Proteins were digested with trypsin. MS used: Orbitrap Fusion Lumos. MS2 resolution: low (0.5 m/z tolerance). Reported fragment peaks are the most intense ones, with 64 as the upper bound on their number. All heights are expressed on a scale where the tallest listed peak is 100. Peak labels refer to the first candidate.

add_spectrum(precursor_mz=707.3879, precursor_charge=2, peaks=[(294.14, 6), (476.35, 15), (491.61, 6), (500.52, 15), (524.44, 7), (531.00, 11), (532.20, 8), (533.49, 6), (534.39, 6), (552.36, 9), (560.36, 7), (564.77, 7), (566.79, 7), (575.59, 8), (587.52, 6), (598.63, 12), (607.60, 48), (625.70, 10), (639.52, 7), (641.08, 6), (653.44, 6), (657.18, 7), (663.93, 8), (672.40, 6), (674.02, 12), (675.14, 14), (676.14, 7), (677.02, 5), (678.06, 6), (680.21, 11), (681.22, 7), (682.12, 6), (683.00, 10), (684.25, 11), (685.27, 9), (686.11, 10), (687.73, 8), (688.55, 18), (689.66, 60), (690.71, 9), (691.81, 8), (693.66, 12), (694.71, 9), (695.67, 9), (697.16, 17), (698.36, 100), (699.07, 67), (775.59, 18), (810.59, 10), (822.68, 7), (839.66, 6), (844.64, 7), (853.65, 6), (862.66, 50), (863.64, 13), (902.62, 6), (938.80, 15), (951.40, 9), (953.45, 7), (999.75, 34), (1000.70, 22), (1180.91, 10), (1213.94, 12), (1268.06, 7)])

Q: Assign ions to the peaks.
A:
ion	m/z
y5	476.35
y6	575.59
y7	688.55
y8	775.59
y9	862.66
y10	999.75
y10^2+	500.52
y12	1213.94
y12^2+	607.60
y13^2+	657.18
b5	552.36
b6	639.52
b8	839.66
b9	938.80
b12	1180.91
b13	1268.06
y9-H2O	844.64
a5	524.44
p-H2O^2+	698.36
y9 13C	863.64
y10 13C	1000.70

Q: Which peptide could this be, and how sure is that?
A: TVTLHSSLVGNASK (0.99)

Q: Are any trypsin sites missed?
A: Zero missed sites.

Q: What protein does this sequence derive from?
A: THAP4-like heme-binding domain-containing protein (SELMODRAFT_83678, D8R245), residues 110 to 123; number of other genes with the same peptide: 1.

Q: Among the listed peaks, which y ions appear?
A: y5, y6, y7, y8, y9, y10, y12 and y13.